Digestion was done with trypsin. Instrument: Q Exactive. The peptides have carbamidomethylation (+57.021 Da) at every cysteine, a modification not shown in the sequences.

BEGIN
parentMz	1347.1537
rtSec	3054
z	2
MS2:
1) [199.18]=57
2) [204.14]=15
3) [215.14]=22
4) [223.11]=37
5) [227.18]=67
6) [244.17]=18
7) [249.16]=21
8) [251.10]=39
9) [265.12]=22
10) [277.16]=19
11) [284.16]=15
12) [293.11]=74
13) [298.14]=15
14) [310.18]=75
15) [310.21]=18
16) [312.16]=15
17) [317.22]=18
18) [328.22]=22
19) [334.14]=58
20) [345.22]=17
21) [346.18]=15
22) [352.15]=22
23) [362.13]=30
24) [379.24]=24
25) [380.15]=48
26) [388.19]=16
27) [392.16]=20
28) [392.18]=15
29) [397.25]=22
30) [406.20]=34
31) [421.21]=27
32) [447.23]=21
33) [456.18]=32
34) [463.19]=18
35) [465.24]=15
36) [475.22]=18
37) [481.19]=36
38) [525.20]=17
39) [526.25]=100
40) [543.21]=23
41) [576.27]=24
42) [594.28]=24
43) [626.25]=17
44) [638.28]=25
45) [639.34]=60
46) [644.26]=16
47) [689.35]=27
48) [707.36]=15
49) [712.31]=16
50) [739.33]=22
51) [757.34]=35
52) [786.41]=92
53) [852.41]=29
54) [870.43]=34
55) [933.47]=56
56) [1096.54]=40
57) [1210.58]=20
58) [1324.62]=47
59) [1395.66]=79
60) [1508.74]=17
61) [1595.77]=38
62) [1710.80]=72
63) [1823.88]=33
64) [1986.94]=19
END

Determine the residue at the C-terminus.
K, lysine.

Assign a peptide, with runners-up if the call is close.
LLTSYEYIDSIANNYFFLSEYK [0.99]

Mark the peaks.
199.18 a2+, 215.14 int LT, 223.11 int SY-CO, 227.18 b2+, 249.16 int YI-CO, 251.10 int SY, 265.12 int YE-CO, 277.16 int YI, 293.11 int YE, 310.18 y2+, 310.21 b3-H2O+, 328.22 b3+, 334.14 int TSY-H2O, 352.15 int TSY, 362.13 int SYE-H2O, 380.15 int SYE, 388.19 int EYI-H2O, 392.16 int NNY, 392.18 int YID, 397.25 b4-H2O+, 406.20 int EYI, 421.21 y3-H2O+, 456.18 int YEY, 465.24 int LTSY, 481.19 int TSYE, 526.25 y4+, 543.21 int SYEY, 639.34 y5+, 689.35 b6-H2O+, 707.36 b6+, 786.41 y6+, 852.41 b7-H2O+, 870.43 b7+, 933.47 y7+, 1096.54 y8+, 1210.58 y9+, 1324.62 y10+, 1395.66 y11+, 1508.74 y12+, 1595.77 y13+, 1710.80 y14+, 1823.88 y15+, 1986.94 y16+

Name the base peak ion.
Peak at m/z 526.25, assigned y4+: the last 4 residues (SEYK), charge 1+.

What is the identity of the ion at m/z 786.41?
Peak at m/z 786.41, assigned y6+: the last 6 residues (FLSEYK), charge 1+.